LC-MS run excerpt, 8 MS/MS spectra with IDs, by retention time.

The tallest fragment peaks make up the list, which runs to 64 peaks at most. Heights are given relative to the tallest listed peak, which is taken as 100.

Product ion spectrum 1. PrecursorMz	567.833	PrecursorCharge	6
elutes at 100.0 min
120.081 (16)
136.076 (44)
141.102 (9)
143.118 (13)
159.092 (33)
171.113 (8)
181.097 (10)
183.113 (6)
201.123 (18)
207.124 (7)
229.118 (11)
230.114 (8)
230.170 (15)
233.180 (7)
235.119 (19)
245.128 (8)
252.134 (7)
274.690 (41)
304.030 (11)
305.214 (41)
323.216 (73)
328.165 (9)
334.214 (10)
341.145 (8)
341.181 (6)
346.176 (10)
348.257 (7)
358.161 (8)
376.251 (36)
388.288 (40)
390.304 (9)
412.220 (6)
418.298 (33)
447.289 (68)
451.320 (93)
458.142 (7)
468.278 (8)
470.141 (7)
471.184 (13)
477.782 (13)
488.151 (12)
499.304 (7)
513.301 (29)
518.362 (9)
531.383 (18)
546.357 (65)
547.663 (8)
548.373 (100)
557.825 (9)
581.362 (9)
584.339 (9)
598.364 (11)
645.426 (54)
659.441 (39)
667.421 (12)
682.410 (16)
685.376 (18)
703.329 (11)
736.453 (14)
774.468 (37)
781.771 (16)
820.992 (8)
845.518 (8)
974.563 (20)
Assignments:
m/z 451.320: y1
m/z 548.373: y2
m/z 274.690: y2 2+
m/z 645.426: y3
m/z 323.216: y3 2+
m/z 376.251: b1
m/z 447.289: b2
m/z 546.357: b3
m/z 659.441: b4
m/z 845.518: b5
m/z 974.563: b6
m/z 820.992: b9 2+
m/z 547.663: b9 3+
m/z 781.771: b15 3+
m/z 348.257: a1
m/z 518.362: a3
m/z 143.118: internal AV-CO
m/z 171.113: internal AV
m/z 201.123: internal DI-CO
m/z 207.124: internal PH-CO
m/z 229.118: internal DI
m/z 235.119: internal PH
m/z 245.128: internal PF
m/z 328.165: internal PFT-H2O
m/z 346.176: internal PFT
m/z 358.161: internal IED
m/z 667.421: internal PHK(tmtpro)
m/z 703.329: internal PFTIED
m/z 120.081: F immonium
m/z 159.092: W immonium
m/z 305.214: intact tag
Top hit: (tmtpro)-AAVLWEPHK(tmtpro)PFTIEDIEVAPPK(tmtpro) via the M+2 peak
Estimated probability: 99%
Elemental formula: C142[13C]21H254N30[15N]6O41
Bond coverage: 11 of 21

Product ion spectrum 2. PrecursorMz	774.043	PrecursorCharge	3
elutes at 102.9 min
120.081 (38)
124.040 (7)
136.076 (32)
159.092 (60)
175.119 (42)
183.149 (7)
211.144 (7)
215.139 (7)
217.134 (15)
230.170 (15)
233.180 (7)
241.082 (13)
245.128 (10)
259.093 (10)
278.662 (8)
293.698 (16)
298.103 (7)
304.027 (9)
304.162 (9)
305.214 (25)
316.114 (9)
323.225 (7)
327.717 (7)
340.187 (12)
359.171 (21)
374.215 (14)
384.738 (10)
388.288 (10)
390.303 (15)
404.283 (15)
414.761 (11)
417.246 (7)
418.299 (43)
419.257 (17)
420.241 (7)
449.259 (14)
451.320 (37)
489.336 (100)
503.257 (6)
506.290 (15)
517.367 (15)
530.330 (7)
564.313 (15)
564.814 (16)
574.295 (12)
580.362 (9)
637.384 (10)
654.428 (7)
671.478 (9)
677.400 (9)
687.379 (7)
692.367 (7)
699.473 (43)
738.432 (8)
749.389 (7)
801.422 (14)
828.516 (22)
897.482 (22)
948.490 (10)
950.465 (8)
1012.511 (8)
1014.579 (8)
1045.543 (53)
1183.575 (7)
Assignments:
m/z 175.119: y1
m/z 304.162: y2
m/z 417.246: y3
m/z 530.330: y4
m/z 677.400: y5
m/z 897.482: y7
m/z 1012.511: y8
m/z 1183.575: y10
m/z 419.257: b1
m/z 506.290: b2
m/z 692.367: b3
m/z 749.389: b4
m/z 950.465: b6
m/z 120.081: F immonium
m/z 136.076: Y immonium
m/z 159.092: W immonium
m/z 305.214: intact tag
Top hit: (tmtpro)-NSWGSNWGNN(deam)GYFLIER via the M+1 peak
Estimated probability: 90%
Elemental formula: C99[13C]7H148N26[15N]2O31
Bond coverage: 13 of 16
Species: Rattus norvegicus

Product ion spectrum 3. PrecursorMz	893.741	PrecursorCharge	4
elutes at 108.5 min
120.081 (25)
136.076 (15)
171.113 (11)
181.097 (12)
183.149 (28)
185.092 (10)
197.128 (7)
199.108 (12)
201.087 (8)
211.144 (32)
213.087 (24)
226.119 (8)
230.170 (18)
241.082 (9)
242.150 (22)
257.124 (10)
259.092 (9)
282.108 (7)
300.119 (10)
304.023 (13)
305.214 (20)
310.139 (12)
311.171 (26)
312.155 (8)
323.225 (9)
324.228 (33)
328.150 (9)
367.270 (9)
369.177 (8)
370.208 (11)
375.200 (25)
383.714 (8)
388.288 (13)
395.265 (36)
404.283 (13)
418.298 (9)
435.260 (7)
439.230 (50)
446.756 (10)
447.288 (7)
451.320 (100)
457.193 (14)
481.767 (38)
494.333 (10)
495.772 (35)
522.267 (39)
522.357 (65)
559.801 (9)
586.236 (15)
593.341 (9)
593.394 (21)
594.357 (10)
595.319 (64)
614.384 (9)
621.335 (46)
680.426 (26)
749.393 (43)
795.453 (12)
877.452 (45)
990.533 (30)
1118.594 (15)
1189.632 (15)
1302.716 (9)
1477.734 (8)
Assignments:
m/z 451.320: y1
m/z 522.357: y2
m/z 593.394: y3
m/z 680.426: y4
m/z 795.453: y5
m/z 446.756: y6 2+
m/z 1477.734: y11
m/z 522.267: b2
m/z 621.335: b3
m/z 749.393: b4
m/z 877.452: b5
m/z 990.533: b6
m/z 1118.594: b7
m/z 1189.632: b8
m/z 1302.716: b9
m/z 593.341: a3
m/z 242.150: internal AIG
m/z 282.108: internal PDS-H2O
m/z 300.119: internal PDS
m/z 310.139: internal PTE-H2O
m/z 324.228: internal PLL
m/z 328.150: internal PTE
m/z 370.208: internal QQL
m/z 395.265: internal PLLA
m/z 457.193: internal PTEE
m/z 494.333: internal PLLAV
m/z 586.236: internal PTEEE
m/z 305.214: intact tag
Top hit: (tmtpro)-GC(cam)VQQLQAIGLQPLLAVPTEEEPDSAAK(tmtpro) via the M+1 peak
Estimated probability: 99%
Elemental formula: C144[13C]14H262N36[15N]4O50S
Bond coverage: 15 of 27
Species: Rattus norvegicus

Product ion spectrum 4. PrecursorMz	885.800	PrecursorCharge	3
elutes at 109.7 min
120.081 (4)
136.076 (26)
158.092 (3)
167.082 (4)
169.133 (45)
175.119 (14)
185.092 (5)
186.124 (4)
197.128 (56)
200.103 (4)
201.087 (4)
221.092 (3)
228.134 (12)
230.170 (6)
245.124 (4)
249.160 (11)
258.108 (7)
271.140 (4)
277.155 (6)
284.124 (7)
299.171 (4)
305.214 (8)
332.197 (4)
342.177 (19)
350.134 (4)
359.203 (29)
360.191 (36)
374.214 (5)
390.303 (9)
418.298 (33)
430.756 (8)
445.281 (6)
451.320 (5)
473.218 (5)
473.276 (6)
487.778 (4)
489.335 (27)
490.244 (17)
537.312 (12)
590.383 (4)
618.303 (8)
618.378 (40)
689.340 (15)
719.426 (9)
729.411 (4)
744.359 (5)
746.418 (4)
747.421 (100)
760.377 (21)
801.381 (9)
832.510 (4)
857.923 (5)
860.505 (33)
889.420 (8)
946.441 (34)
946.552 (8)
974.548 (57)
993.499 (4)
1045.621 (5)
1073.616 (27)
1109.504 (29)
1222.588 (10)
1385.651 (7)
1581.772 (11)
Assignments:
m/z 175.119: y1
m/z 359.203: y3
m/z 490.244: y4
m/z 618.303: y5
m/z 689.340: y6
m/z 760.377: y7
m/z 889.420: y8
m/z 946.441: y9
m/z 1109.504: y10
m/z 1222.588: y11
m/z 1385.651: y12
m/z 1581.772: y14
m/z 418.298: b1
m/z 489.335: b2
m/z 618.378: b3
m/z 747.421: b4
m/z 860.505: b5
m/z 974.548: b6
m/z 1073.616: b7
m/z 158.092: y1-NH3
m/z 245.124: y2-NH3
m/z 342.177: y3-NH3
m/z 473.218: y4-NH3
m/z 729.411: b4-H2O
m/z 390.303: a1
m/z 590.383: a3
m/z 719.426: a4
m/z 832.510: a5
m/z 946.552: a6
m/z 1045.621: a7
m/z 167.082: internal PS-H2O
m/z 169.133: internal VP-CO
m/z 185.092: internal PS
m/z 197.128: internal VP
m/z 200.103: internal AQ
m/z 201.087: internal AE
m/z 221.092: internal YG
m/z 228.134: internal LN
m/z 249.160: internal YL-CO
m/z 258.108: internal GEA
m/z 271.140: internal AAQ
m/z 277.155: internal YL
m/z 350.134: internal YGE
m/z 360.191: internal PVY
m/z 473.276: internal PVYL
m/z 136.076: Y immonium
m/z 305.214: intact tag
Top hit: (tmtpro)-LAEELNVPVYLYGEAAQMPSR via the M+1 peak
Estimated probability: 99%
Elemental formula: C113[13C]7H189N27[15N]2O36S
Bond coverage: 18 of 20
Species: Rattus norvegicus

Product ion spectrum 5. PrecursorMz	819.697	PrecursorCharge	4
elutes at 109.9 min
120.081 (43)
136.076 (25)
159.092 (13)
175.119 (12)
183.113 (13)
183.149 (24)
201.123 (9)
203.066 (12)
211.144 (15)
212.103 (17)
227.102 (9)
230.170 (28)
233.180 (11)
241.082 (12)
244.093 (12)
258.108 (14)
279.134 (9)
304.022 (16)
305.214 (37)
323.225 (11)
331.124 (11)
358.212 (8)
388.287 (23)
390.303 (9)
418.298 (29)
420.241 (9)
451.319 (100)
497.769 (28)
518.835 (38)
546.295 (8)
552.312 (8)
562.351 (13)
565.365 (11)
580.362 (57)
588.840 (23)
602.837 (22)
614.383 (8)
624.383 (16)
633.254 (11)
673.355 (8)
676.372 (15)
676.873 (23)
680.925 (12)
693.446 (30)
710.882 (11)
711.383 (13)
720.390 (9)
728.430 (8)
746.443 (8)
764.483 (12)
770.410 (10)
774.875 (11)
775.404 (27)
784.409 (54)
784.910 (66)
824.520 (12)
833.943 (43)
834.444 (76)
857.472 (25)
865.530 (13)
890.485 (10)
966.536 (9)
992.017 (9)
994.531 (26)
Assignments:
m/z 451.319: y1
m/z 580.362: y2
m/z 693.446: y3
m/z 764.483: y4
m/z 865.530: y5
m/z 418.298: b1
m/z 565.365: b2
m/z 728.430: b3
m/z 857.472: b4
m/z 994.531: b5
m/z 497.769: b5 2+
m/z 546.295: b6 2+
m/z 602.837: b7 2+
m/z 676.372: b8 2+
m/z 784.409: b10 2+
m/z 833.943: b11 2+
m/z 890.485: b12 2+
m/z 562.351: y2-H2O
m/z 710.882: b9-H2O 2+
m/z 775.404: b10-H2O 2+
m/z 390.303: a1
m/z 966.536: a5
m/z 183.113: internal IS-H2O
m/z 183.149: internal PI-CO
m/z 201.123: internal IS
m/z 203.066: internal SD
m/z 211.144: internal PI
m/z 244.093: internal DQ
m/z 258.108: internal QE
m/z 331.124: internal SDQ
m/z 358.212: internal PIF
m/z 673.355: internal PIFSEV
m/z 120.081: F immonium
m/z 136.076: Y immonium
m/z 305.214: intact tag
m/z 676.873: b8 2+ M+1
m/z 711.383: b9-H2O 2+ M+1
m/z 784.910: b10 2+ M+1
m/z 834.444: b11 2+ M+1
Top hit: (tmtpro)-LFYEHPIFSEVISDQEAVTAIEK(tmtpro) via the M+2 peak
Estimated probability: 99%
Elemental formula: C139[13C]14H235N29[15N]4O45
Bond coverage: 16 of 22
Species: Rattus norvegicus

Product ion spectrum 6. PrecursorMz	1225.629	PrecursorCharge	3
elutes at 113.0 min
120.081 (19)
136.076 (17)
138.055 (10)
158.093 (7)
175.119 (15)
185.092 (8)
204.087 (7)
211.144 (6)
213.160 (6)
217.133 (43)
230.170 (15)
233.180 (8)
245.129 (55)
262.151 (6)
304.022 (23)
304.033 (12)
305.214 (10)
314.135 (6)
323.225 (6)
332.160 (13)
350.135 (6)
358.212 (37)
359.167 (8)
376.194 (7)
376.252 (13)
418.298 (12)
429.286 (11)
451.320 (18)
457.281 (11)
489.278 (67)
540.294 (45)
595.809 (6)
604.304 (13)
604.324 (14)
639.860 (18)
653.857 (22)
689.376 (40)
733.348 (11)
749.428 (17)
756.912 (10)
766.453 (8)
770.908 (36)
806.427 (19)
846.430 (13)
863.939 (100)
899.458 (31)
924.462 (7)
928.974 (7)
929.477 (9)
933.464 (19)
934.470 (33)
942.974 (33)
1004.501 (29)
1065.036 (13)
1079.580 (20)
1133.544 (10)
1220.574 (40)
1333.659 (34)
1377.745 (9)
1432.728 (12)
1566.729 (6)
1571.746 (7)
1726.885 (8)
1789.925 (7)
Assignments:
m/z 175.119: y1
m/z 262.151: y2
m/z 376.194: y3
m/z 489.278: y4
m/z 604.304: y5
m/z 733.348: y6
m/z 846.430: y7
m/z 933.464: y8
m/z 1004.501: y9
m/z 1133.544: y10
m/z 1220.574: y11
m/z 1333.659: y12
m/z 1432.728: y13
m/z 1789.925: y16
m/z 376.252: b1
m/z 766.453: b4
m/z 1079.580: b7
m/z 540.294: b7 2+
m/z 604.324: b8 2+
m/z 653.857: b9 2+
m/z 1377.745: b10
m/z 689.376: b10 2+
m/z 770.908: b11 2+
m/z 806.427: b12 2+
m/z 1726.885: b13
m/z 863.939: b13 2+
m/z 899.458: b14 2+
m/z 942.974: b15 2+
m/z 1065.036: b17 2+
m/z 158.093: y1-NH3
m/z 359.167: y3-NH3
m/z 749.428: b4-NH3
m/z 595.809: b8-NH3 2+
m/z 185.092: internal SP
m/z 213.160: internal LV
m/z 217.133: internal PF-CO
m/z 245.129: internal PF
m/z 314.135: internal PTD
m/z 332.160: internal SPF
m/z 350.135: internal YAD
m/z 358.212: internal PFL
m/z 457.281: internal PFLV
m/z 120.081: F immonium
m/z 136.076: Y immonium
m/z 305.214: intact tag
m/z 934.470: y8 M+1
Top hit: (tmtpro)-ASFRPTDQVAYADASPFLVLSEASLEDLNSR via the M+1 peak
Estimated probability: 99%
Elemental formula: C156[13C]7H254N40[15N]2O54
Bond coverage: 25 of 30

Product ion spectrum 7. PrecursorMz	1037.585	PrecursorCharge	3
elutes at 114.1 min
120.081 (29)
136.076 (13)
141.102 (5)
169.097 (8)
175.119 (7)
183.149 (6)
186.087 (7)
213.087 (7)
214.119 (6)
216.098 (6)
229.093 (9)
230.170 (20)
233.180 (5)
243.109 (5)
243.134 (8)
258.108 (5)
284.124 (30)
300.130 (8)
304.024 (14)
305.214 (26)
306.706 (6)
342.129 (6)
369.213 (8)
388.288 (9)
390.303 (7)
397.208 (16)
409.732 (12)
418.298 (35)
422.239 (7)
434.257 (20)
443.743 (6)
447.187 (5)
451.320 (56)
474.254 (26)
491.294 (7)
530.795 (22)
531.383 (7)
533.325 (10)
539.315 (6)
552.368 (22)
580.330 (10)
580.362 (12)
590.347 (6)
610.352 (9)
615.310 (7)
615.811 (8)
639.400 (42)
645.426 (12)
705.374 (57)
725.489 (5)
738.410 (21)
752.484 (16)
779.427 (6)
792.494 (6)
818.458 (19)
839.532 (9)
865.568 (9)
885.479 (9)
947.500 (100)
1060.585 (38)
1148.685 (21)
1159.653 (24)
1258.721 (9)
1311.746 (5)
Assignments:
m/z 451.320: y1
m/z 552.368: y2
m/z 639.400: y3
m/z 752.484: y4
m/z 865.568: y5
m/z 1148.685: y8
m/z 1311.746: y9
m/z 434.257: b1
m/z 533.325: b2
m/z 590.347: b3
m/z 705.374: b4
m/z 818.458: b5
m/z 947.500: b6
m/z 1060.585: b7
m/z 1159.653: b8
m/z 1258.721: b9
m/z 141.102: internal PA-CO
m/z 169.097: internal PA
m/z 186.087: internal NA
m/z 214.119: internal VN
m/z 229.093: internal NN
m/z 243.109: internal NAG
m/z 243.134: internal IE
m/z 284.124: internal PAD
m/z 300.130: internal NNA
m/z 397.208: internal PADL
m/z 447.187: internal YPAD
m/z 136.076: Y immonium
m/z 305.214: intact tag
Top hit: (tmtpro)-EVGDIEIVVNNAGAIYPADLLSTK(tmtpro) via the M+1 peak
Estimated probability: 99%
Elemental formula: C127[13C]14H231N29[15N]4O44
Bond coverage: 16 of 23
Species: Rattus norvegicus

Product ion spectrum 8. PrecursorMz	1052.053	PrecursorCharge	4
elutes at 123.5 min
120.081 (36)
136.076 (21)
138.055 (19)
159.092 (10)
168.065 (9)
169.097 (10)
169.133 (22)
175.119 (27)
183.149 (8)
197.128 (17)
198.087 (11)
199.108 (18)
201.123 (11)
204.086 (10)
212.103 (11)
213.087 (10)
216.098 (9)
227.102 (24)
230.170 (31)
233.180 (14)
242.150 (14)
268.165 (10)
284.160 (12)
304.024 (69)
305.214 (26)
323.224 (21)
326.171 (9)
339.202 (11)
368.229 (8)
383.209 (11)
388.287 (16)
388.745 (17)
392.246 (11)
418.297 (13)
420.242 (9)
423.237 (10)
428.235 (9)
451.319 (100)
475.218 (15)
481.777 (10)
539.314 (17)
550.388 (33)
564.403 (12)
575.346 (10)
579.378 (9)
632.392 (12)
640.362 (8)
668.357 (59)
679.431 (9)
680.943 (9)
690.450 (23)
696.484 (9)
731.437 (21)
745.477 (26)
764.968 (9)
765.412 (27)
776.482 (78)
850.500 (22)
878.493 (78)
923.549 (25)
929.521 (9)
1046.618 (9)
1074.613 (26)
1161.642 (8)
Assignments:
m/z 451.319: y1
m/z 550.388: y2
m/z 679.431: y3
m/z 776.482: y4
m/z 388.745: y4 2+
m/z 923.549: y5
m/z 392.246: b1
m/z 539.314: b2
m/z 668.357: b3
m/z 765.412: b4
m/z 878.493: b5
m/z 1074.613: b7
m/z 1161.642: b8
m/z 640.362: a3
m/z 850.500: a5
m/z 1046.618: a7
m/z 169.133: internal PV-CO
m/z 197.128: internal PV
m/z 198.087: internal QS-H2O
m/z 199.108: internal EP-CO
m/z 216.098: internal QS
m/z 227.102: internal EP
m/z 242.150: internal QL
m/z 284.160: internal PVS
m/z 326.171: internal PEV
m/z 120.081: F immonium
m/z 136.076: Y immonium
m/z 305.214: intact tag
Top hit: (tmtpro)-SFEPLPVSPSDDQAM(ox)GYQLLQQTIQSVFPEVK(tmtpro) via the M+2 peak
Estimated probability: 90%
Elemental formula: C177[13C]14H298N40[15N]4O59S
Bond coverage: 12 of 31
Species: Rattus norvegicus

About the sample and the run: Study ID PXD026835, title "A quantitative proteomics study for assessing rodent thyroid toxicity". Source species: Rattus norvegicus. Tissue lysed in RIPA buffer with inhibitors; SP3 digestion with trypsin; TMTpro 16-plex labelling; two fractions; nano-LC (UltiMate 3000, NanoMate ESI) on Q Exactive HF, top-15 data-dependent acquisition. Sample conditions: strain: Wistar (RjHan:WI), male; material: liver; fraction: 2. Digested with trypsin. Run on Q Exactive HF, fragmented with HCD.